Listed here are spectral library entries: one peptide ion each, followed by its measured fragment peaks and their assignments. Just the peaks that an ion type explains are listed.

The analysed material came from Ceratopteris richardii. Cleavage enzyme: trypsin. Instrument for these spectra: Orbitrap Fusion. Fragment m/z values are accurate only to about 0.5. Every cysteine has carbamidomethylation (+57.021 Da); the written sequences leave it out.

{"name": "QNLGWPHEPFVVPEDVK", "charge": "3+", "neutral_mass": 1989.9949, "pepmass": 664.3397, "data": [[246.2, 5, "y2"], [396.3, 7, "b4-NH3"], [472.9, 37, "b8-H2O 2+"], [515.4, 23, "y9 2+"], [579.8, 6, "y10 2+"], [581.2, 8, "b5-H2O"], [582.3, 19, "b5-NH3"], [583.3, 6, "b5-NH3 M+1"], [587.3, 30, "y5"], [644.8, 10, "b11-NH3 2+ or b11-H2O 2+"], [648.3, 5, "y11 2+"], [686.4, 10, "y6"], [697.0, 97, "y12 2+"], [785.4, 6, "y7"], [790.0, 12, "y13 2+"], [815.4, 5, "b7-H2O"], [818.6, 23, "y14 2+"], [833.1, 100, "b7"], [834.1, 8, "b7 M+1"], [864.6, 34, "b15-H2O 2+"], [875.2, 20, "y15 2+"], [944.4, 12, "b8-H2O"], [945.5, 6, "b8-H2O M+1"], [1029.5, 22, "y9"], [1030.4, 15, "y9 M+1"], [1288.6, 5, "b11-NH3"]]}
Posterior probability: 99%

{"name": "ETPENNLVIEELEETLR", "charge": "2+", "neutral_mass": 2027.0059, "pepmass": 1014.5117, "data": [[389.4, 4, "y3"], [518.1, 8, "y4"], [647.3, 8, "y5"], [668.4, 6, "b6-NH3"], [760.4, 9, "y6"], [780.4, 9, "b7-H2O"], [781.3, 10, "b7-NH3"], [879.3, 22, "b8-H2O"], [889.4, 13, "y7"], [897.5, 4, "b8"], [899.6, 100, "y15 2+"], [1005.7, 6, "precursor-H2O 2+"], [1121.5, 5, "b10-H2O"], [1131.6, 40, "y9"], [1132.6, 15, "y9 M+1"], [1213.6, 4, "y10-NH3"], [1230.7, 15, "y10"], [1231.6, 7, "y10 M+1"], [1343.7, 7, "y11"]]}
Posterior probability: 99%